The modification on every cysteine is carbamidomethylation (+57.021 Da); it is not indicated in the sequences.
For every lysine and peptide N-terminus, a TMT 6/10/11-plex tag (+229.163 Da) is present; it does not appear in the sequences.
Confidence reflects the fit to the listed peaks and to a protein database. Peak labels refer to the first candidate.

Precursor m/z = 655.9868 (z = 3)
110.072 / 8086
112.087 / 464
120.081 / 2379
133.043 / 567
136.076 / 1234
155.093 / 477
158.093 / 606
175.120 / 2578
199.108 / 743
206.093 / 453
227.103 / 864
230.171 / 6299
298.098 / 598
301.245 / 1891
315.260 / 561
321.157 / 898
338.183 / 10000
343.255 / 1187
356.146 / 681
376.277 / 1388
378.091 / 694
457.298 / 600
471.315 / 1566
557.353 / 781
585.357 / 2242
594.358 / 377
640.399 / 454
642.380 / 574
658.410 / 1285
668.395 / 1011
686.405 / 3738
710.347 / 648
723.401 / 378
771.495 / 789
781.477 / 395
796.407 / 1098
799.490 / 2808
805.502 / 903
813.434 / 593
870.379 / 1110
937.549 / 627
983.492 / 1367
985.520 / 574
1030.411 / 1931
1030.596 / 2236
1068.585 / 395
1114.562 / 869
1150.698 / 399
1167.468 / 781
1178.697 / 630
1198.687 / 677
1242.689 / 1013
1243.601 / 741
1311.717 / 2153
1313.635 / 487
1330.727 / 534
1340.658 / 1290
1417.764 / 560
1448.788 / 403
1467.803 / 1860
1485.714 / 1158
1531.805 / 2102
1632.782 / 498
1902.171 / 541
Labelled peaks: 338.183 = y2, 110.072 = immonium H, 230.171 = cleaved tag, 686.405 = b4, 799.490 = b5, 175.120 = y1, 585.357 = b3, 1030.411 = y8, 471.315 = b2, 658.410 = a4, 136.076 = immonium Y, 343.255 = b1, 870.379 = y7, 668.395 = b4-H2O, 321.157 = y2-NH3, 771.495 = a5, 1167.468 = y9, 378.091 = internal-CCG, 710.347 = y6, 158.093 = y1-NH3, 298.098 = internal-HC, 133.043 = immonium C(cam), 315.260 = a1, 1313.635 = b9, 112.087 = immonium R-NH3, 781.477 = b5-H2O
Rank 1: IQNTLHCCGVTDYR [0.99]
Modified residues: only the fixed ones | Monoisotopic mass: 1964.9400 Da | Error: -0.7 ppm | Share of listed intensity explained: 60% | Bonds covered: 11 of 13 | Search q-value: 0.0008 | From protein: Tetraspanin-6 (TSPAN6, O43657) | Location: 147-160 | Protein's organism: Homo sapiens | Measured neutral mass: 1964.939 Da | Order not fixed by the main ion series: V10-D12

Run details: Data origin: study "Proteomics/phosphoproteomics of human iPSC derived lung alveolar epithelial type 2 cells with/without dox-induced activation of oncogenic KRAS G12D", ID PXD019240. The sample was taken from Homo sapiens. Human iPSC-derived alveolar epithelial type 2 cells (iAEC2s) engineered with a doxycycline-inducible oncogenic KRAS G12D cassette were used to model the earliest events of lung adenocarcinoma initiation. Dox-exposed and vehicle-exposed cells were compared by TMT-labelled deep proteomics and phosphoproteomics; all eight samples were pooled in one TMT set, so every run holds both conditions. Sample details: strain: iPSC line with NKX2-1 GFP and SFTPC tdTomato reporters; material: iPSC-derived alveolar epithelial type 2 cells; genotype: doxycycline-inducible KRAS G12D in AAVS1; extract: whole proteome; tmt mix: doxycycline vs vehicle. Protease: trypsin. The instrument was Q Exactive HF-X. The peak lists were processed by MaxQuant, which moves fragments of known charge to their 1+ m/z.